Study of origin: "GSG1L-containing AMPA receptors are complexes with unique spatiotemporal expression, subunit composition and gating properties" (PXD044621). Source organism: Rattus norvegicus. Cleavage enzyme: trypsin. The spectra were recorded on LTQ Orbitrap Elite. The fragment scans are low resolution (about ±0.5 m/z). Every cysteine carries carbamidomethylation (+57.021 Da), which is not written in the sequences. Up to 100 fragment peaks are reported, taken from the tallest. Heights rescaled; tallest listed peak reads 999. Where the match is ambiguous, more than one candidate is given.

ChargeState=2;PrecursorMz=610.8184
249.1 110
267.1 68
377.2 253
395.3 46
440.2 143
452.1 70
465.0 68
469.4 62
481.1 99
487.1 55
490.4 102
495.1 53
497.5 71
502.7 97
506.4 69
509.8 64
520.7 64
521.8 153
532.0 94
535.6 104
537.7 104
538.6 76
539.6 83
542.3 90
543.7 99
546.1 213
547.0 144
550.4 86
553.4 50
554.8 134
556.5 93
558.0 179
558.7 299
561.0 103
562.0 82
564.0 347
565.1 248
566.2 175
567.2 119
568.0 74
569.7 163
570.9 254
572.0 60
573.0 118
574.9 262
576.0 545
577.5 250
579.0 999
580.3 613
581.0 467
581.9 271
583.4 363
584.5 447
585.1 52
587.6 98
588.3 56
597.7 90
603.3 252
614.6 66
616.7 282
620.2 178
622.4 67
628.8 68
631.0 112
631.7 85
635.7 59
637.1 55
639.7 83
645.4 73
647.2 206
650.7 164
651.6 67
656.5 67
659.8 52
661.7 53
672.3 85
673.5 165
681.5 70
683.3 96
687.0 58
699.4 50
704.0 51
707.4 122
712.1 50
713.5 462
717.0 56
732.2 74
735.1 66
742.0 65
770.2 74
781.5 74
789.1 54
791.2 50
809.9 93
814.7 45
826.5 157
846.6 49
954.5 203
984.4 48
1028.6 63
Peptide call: EHQICIHKR
Confidence: high
Lower-ranked matches: none in contention
Modifications: only the fixed ones
Elemental formula: C51H85N19O14S
Mass error: -1.8 ppm
Observed mass: 1219.622 Da
Assignments: y5 = 713.5 | b3-H2O = 377.2 | y7 = 954.5 | y6 = 826.5 | y3 = 440.2 | b2-H2O = 249.1 | b6 = 781.5 | b2 = 267.1 | b8-H2O = 1028.6 | y4 = 553.4 | b3 = 395.3